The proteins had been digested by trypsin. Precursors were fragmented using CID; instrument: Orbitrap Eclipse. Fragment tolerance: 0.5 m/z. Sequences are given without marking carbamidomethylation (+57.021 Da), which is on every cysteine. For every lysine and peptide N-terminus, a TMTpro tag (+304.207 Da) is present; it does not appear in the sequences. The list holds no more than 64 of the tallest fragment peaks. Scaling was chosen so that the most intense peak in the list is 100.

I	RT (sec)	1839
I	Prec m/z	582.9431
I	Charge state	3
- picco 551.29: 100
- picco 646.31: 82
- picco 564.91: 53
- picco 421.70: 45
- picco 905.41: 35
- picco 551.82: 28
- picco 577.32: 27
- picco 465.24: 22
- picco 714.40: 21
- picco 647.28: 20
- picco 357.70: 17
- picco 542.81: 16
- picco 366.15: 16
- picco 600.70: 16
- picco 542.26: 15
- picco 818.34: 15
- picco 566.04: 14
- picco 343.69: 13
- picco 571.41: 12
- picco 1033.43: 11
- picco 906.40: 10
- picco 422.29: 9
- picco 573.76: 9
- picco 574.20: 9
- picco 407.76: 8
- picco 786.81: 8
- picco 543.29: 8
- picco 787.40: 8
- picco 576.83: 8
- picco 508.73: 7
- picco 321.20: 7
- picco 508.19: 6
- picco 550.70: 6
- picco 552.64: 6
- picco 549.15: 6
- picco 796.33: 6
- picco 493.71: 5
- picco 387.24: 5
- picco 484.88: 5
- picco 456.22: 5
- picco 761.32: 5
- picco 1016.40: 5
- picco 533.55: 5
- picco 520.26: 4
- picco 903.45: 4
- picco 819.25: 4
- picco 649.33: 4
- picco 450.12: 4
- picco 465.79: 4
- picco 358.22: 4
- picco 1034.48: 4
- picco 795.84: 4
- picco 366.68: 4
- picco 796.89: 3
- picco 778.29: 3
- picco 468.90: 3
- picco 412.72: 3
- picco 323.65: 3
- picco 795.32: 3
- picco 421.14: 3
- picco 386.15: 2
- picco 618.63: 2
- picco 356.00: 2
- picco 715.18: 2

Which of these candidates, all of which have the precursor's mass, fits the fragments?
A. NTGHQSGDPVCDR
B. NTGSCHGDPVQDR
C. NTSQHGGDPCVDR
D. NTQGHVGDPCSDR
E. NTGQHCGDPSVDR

Choice A, NTGHQSGDPVCDR.

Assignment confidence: 99%
Assignments:
y5(2+): 323.65
b4(2+): 357.70
b5(2+): 421.70
y3: 450.12
b6(2+): 465.24
b7(2+): 493.71
b2: 520.26
b8-18(2+): 542.26
y4: 549.15
b8(2+): 551.29
b3: 577.32
y5: 646.31
y5 isotope: 647.28
b10(2+): 649.33
b4: 714.40
y6: 761.32
b12(2+): 786.81
y7: 818.34
y7 isotope: 819.25
y8: 905.41
y8 isotope: 906.40
y9: 1033.43
y9 isotope: 1034.48